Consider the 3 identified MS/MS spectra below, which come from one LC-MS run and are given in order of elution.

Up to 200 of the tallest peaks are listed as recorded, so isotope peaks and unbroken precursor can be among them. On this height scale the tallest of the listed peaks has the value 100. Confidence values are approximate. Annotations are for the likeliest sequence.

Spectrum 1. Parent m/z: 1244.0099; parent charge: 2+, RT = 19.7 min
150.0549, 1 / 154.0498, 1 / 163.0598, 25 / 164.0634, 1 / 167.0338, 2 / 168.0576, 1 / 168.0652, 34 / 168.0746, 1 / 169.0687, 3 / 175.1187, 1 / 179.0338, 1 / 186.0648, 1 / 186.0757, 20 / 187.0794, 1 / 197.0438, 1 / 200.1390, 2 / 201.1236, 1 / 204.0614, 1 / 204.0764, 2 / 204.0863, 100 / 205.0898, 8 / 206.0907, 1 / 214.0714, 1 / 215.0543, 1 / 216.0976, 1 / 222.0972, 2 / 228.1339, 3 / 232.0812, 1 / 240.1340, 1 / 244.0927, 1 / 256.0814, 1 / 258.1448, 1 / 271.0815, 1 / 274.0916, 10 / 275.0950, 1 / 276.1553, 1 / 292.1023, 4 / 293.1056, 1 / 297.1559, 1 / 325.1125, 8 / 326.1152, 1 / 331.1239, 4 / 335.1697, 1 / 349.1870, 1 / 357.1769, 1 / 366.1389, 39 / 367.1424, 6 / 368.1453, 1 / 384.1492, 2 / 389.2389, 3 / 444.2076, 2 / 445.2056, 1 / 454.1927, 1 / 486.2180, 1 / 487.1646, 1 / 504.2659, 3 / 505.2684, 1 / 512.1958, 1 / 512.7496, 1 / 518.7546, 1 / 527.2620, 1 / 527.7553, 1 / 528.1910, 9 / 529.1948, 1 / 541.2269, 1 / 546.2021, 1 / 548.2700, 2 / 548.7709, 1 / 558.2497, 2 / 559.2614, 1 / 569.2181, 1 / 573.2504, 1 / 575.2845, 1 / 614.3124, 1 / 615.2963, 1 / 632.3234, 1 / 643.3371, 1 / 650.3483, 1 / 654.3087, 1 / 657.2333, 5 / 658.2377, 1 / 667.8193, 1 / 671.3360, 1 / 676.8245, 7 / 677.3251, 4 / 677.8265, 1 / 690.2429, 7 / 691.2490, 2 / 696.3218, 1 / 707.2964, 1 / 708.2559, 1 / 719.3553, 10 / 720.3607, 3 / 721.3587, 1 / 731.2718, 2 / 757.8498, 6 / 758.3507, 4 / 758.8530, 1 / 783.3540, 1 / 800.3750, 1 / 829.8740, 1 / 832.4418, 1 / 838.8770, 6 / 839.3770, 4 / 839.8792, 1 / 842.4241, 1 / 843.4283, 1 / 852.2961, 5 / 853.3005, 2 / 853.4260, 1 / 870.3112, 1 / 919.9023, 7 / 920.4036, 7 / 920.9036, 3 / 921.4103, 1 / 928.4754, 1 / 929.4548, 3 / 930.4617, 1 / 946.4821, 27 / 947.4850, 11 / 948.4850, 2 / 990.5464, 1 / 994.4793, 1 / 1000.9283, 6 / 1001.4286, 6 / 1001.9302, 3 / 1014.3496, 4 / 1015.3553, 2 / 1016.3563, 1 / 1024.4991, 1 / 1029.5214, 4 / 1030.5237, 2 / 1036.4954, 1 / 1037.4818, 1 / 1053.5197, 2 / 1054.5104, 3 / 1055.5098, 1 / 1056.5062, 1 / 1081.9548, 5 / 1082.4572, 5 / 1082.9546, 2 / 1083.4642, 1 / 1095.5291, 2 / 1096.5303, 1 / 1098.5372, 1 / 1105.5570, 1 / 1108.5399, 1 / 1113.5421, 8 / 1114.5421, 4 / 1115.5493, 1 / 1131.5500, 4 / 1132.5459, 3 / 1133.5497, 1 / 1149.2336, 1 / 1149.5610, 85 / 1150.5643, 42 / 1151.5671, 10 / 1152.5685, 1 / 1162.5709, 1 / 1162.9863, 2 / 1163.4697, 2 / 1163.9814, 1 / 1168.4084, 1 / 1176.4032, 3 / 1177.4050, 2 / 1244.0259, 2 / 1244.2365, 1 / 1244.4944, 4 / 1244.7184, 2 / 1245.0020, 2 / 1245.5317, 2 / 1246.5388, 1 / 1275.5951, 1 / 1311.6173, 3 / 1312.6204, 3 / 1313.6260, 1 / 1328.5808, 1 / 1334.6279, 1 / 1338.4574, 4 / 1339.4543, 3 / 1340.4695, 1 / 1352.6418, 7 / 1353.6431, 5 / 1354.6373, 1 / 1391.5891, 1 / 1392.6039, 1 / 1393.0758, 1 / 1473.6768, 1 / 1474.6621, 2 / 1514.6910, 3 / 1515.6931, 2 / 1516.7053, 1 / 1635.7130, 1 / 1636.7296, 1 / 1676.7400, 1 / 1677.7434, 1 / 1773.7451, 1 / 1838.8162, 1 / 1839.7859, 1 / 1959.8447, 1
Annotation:
168.0652	HexNAc-2H2O
169.0687	HexNAc-2H2O iso1
186.0757	HexNAc-H2O
187.0794	HexNAc-H2O iso1
200.1390	a2+
201.1236	IS internal
204.0863	HexNAc
205.0898	HexNAc iso1
206.0907	HexNAc iso2
216.0976	SQ internal
228.1339	b2+
244.0927	QD internal
258.1448	y2-H2O+
331.1239	SQD internal
357.1769	QDL internal
366.1389	HexHexNAc
367.1424	HexHexNAc iso1
368.1453	HexHexNAc iso2
389.2389	y3+
444.2076	ISQD internal
486.2180	QDLE internal
504.2659	y4+
505.2684	y4+ iso1
528.1910	Hex2HexNAc
529.1948	Hex2HexNAc iso1
558.2497	b5+
575.2845	Y1++
615.2963	y5-NH3+
632.3234	y5+
643.3371	a6+
671.3360	b6+
676.8245	Y2++
677.3251	Y2++ iso1
677.8265	Y2++ iso2
719.3553	y6+
720.3607	y6+ iso1
721.3587	y6+ iso2
757.8498	Y3++
758.3507	Y3++ iso1
758.8530	Y3++ iso2
800.3750	b7+
832.4418	y7+
838.8770	Y4++
839.3770	Y4++ iso1
839.8792	Y4++ iso2
919.9023	Y5++
920.4036	Y5++ iso1
920.9036	Y5++ iso2
921.4103	Y5++ iso3
946.4821	Y0+
947.4850	Y0+ iso1
948.4850	Y0+ iso2
1149.5610	Y1+
1150.5643	Y1+ iso1
1151.5671	Y1+ iso2
1152.5685	Y1+ iso3
1352.6418	Y2+
1353.6431	Y2+ iso1
1354.6373	Y2+ iso2
1514.6910	Y3+
1515.6931	Y3+ iso1
1516.7053	Y3+ iso2
1676.7400	Y4+
1677.7434	Y4+ iso1
Ranking:
1) NISQDLEK, glycosylated (about 1541 Da of glycan, composition uncertain) (confidence 90%)
Observed mass: 2486.005 Da

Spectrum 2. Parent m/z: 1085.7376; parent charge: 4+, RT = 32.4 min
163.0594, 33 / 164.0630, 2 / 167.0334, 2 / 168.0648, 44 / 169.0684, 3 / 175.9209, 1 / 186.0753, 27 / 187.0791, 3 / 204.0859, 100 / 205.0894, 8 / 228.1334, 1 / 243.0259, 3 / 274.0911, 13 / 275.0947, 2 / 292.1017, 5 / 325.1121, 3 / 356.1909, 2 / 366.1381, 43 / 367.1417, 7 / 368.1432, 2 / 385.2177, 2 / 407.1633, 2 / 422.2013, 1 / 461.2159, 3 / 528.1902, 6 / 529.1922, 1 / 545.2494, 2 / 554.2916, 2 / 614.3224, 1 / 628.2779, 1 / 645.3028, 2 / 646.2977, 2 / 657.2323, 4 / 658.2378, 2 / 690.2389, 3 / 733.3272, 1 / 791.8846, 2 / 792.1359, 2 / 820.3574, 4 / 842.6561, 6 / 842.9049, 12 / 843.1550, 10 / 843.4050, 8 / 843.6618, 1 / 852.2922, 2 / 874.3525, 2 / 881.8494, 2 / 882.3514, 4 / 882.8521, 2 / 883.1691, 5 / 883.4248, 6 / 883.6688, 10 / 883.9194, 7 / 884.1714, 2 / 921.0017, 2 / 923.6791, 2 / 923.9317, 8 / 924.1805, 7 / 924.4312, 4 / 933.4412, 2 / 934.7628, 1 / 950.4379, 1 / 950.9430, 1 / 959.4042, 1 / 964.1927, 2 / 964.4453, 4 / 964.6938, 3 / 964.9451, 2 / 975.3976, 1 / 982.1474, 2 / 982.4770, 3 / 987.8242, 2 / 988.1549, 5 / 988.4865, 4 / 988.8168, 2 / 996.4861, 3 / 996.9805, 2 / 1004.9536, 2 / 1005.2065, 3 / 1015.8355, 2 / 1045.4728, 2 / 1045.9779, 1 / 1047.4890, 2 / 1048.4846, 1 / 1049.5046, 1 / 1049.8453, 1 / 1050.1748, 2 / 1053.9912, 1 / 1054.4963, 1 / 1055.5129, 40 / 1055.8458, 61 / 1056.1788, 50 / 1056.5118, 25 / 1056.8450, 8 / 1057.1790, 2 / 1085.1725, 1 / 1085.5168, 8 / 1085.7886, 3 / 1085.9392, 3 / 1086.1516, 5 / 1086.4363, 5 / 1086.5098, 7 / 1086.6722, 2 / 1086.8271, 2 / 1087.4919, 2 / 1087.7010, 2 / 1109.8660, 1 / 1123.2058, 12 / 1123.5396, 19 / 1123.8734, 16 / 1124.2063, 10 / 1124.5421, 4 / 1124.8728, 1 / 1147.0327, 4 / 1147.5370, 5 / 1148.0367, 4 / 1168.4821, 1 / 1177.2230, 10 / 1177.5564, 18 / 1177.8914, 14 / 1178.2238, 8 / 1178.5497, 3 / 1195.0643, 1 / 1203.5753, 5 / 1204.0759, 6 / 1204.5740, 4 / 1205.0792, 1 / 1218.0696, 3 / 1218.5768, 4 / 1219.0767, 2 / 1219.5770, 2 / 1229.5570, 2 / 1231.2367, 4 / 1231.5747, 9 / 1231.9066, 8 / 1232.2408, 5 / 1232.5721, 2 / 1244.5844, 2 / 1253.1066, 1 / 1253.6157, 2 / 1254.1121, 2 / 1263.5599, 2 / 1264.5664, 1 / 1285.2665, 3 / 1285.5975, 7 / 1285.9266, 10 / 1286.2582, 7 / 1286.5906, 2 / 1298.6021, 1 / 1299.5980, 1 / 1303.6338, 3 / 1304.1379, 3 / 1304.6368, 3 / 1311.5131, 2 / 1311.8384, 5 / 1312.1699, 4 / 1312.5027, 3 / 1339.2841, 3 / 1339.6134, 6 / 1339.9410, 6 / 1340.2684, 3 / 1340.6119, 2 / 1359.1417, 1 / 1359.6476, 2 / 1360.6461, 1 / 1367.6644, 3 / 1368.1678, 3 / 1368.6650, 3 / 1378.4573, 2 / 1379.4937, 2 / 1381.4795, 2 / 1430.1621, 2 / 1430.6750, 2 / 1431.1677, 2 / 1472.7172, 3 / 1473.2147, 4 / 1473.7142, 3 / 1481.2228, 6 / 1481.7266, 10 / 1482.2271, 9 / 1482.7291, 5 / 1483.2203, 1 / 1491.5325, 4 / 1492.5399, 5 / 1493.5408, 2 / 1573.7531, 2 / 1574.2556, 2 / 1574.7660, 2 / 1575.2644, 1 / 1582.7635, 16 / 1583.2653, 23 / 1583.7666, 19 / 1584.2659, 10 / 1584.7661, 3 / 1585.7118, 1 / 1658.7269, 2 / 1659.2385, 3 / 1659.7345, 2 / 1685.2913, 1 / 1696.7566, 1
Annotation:
168.0648	HexNAc-2H2O
169.0684	HexNAc-2H2O iso1
186.0753	HexNAc-H2O
187.0791	HexNAc-H2O iso1
204.0859	HexNAc
205.0894	HexNAc iso1
228.1334	b2+
356.1909	b3+
366.1381	HexHexNAc
367.1417	HexHexNAc iso1
368.1432	HexHexNAc iso2
385.2177	y3+
528.1902	Hex2HexNAc
529.1922	Hex2HexNAc iso1
545.2494	y4+
628.2779	y5-H2O+
646.2977	y5+
733.3272	y6+
791.8846	Y1++++
792.1359	Y1++++ iso1
820.3574	y7+
842.6561	Y2++++
842.9049	Y2++++ iso1
843.1550	Y2++++ iso2
843.4050	Y2++++ iso3
883.1691	Y3++++
883.4248	Y3++++ iso1
883.6688	Y3++++ iso2
883.9194	Y3++++ iso3
923.6791	Y4++++
933.4412	y8+
964.1927	Y5++++
964.4453	Y5++++ iso1
964.6938	Y5++++ iso2
964.9451	Y5++++ iso3
987.8242	Y0+++
988.1549	Y0+++ iso1
988.4865	Y0+++ iso2
988.8168	Y0+++ iso3
996.4861	y17++
996.9805	y17++ iso1
1045.4728	y18-NH3++
1045.9779	y18-NH3++ iso1
1047.4890	y9+
1048.4846	y9+ iso1
1053.9912	y18++
1054.4963	y18++ iso1
1055.5129	Y1+++
1055.8458	Y1+++ iso1
1056.1788	Y1+++ iso2
1056.5118	Y1+++ iso3
1123.2058	Y2+++
1123.5396	Y2+++ iso1
1123.8734	Y2+++ iso2
1124.2063	Y2+++ iso3
1147.0327	y19++
1147.5370	y19++ iso1
1148.0367	y19++ iso2
1177.2230	Y3+++
1177.5564	Y3+++ iso1
1177.8914	Y3+++ iso2
1178.2238	Y3+++ iso3
1195.0643	y20-NH3++
1203.5753	y20++
1204.0759	y20++ iso1
1204.5740	y20++ iso2
1205.0792	y20++ iso3
1231.2367	Y4+++
1231.5747	Y4+++ iso1
1231.9066	Y4+++ iso2
1232.2408	Y4+++ iso3
1244.5844	y21-NH3++
1253.1066	y21++
1253.6157	y21++ iso1
1254.1121	y21++ iso2
1263.5599	y11+
1264.5664	y11+ iso1
1285.2665	Y5+++
1285.5975	Y5+++ iso1
1285.9266	Y5+++ iso2
1286.2582	Y5+++ iso3
1303.6338	y22++
1304.1379	y22++ iso1
1304.6368	y22++ iso2
1359.1417	y23-NH3++
1359.6476	y23-NH3++ iso1
1367.6644	y23++
1368.1678	y23++ iso1
1368.6650	y23++ iso2
1481.2228	Y0++
1481.7266	Y0++ iso1
1482.2271	Y0++ iso2
1482.7291	Y0++ iso3
1582.7635	Y1++
1583.2653	Y1++ iso1
1583.7666	Y1++ iso2
1584.2659	Y1++ iso3
Ranking:
1) LNQTVIWDRPQVTFSENLSSTC[Carbamidomethyl]HTK carrying about 1378 Da of N-glycan of unsettled composition (confidence 90%)
Observed mass: 4338.921 Da

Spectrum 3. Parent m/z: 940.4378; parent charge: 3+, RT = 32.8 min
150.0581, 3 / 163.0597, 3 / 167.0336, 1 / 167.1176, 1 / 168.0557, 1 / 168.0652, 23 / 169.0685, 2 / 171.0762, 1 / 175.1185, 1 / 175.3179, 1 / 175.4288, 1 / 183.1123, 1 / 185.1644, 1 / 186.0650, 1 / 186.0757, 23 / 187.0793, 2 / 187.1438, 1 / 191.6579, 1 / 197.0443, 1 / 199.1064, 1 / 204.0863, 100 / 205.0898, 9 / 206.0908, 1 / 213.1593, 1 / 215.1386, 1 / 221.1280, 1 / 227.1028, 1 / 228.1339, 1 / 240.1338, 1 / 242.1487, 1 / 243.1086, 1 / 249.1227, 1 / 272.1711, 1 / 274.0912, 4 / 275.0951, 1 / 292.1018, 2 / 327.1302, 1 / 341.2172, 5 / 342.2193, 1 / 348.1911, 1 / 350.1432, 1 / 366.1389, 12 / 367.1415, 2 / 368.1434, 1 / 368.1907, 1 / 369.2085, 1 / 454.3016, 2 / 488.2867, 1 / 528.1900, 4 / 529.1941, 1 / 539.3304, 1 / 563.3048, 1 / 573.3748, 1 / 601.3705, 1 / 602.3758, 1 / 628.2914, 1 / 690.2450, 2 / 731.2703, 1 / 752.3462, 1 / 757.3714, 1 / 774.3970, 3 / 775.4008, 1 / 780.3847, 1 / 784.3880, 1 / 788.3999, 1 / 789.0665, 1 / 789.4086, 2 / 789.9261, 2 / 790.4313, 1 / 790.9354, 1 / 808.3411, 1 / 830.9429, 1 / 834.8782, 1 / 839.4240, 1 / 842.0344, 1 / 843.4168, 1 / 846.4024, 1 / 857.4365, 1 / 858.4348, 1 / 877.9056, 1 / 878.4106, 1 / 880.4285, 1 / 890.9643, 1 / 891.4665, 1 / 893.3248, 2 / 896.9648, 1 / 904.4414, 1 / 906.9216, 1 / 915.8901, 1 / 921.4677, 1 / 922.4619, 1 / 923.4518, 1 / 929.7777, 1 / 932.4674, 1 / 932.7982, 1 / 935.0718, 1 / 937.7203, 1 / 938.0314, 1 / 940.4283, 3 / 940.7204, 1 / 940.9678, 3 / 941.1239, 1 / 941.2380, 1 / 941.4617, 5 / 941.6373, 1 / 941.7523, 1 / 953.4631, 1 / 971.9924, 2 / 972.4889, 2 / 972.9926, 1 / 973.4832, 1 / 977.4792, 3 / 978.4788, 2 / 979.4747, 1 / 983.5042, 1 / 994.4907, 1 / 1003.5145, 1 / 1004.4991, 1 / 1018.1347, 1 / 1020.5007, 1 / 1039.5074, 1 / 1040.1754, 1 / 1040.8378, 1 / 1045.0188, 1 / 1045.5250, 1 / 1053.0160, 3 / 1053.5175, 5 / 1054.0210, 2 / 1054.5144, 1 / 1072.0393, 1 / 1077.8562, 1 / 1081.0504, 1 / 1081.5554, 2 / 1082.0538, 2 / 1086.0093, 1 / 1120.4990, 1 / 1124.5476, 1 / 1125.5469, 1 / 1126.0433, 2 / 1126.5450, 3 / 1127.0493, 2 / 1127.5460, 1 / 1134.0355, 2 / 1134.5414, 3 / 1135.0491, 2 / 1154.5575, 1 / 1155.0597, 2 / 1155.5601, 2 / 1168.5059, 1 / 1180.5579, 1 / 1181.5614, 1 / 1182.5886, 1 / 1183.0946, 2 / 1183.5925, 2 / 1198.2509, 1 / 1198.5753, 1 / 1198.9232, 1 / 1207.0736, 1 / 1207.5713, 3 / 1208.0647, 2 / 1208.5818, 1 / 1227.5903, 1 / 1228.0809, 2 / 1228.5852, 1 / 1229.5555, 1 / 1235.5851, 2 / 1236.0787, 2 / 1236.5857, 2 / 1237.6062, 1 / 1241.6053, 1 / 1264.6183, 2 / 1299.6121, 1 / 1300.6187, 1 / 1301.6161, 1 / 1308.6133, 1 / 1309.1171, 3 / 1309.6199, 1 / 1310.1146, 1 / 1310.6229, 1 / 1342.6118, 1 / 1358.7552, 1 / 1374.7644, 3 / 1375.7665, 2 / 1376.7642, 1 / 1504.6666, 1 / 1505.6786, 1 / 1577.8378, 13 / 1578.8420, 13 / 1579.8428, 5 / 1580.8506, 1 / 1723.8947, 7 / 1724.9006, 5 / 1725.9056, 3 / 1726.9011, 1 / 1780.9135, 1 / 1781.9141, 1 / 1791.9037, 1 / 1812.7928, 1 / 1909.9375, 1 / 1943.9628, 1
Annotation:
168.0652	HexNAc-2H2O
169.0685	HexNAc-2H2O iso1
185.1644	a2+
186.0757	HexNAc-H2O
187.0793	HexNAc-H2O iso1
204.0863	HexNAc
205.0898	HexNAc iso1
206.0908	HexNAc iso2
228.1339	VQ internal
242.1487	QL internal
327.1302	PND internal
341.2172	b3+
342.2193	b3+ iso1
366.1389	HexHexNAc
367.1415	HexHexNAc iso1
368.1434	HexHexNAc iso2
454.3016	b4+
488.2867	VQLF internal
528.1900	Hex2HexNAc
529.1941	Hex2HexNAc iso1
573.3748	a5+
601.3705	b5+
602.3758	b5+ iso1
628.2914	PNDTSL internal
774.3970	y7+
775.4008	y7+ iso1
890.9643	Y2++
891.4665	Y2++ iso1
971.9924	Y3++
972.4889	Y3++ iso1
972.9926	Y3++ iso2
1053.0160	Y4++
1053.5175	Y4++ iso1
1054.0210	Y4++ iso2
1054.5144	Y4++ iso3
1134.0355	Y5++
1134.5414	Y5++ iso1
1135.0491	Y5++ iso2
1374.7644	Y0+
1375.7665	Y0+ iso1
1376.7642	Y0+ iso2
1577.8378	Y1+
1578.8420	Y1+ iso1
1579.8428	Y1+ iso2
1580.8506	Y1+ iso3
1723.8947	Y1+Fuc+
1724.9006	Y1+Fuc+ iso1
1725.9056	Y1+Fuc+ iso2
1726.9011	Y1+Fuc+ iso3
1780.9135	Y2+
1781.9141	Y2+ iso1
Ranking:
1) LVQLFPNDTSLK plus an N-glycan near 1445 Da; its composition is open (confidence 90%)
Observed mass: 2818.292 Da

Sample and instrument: The digestion used trypsin. Fragmented using HCD.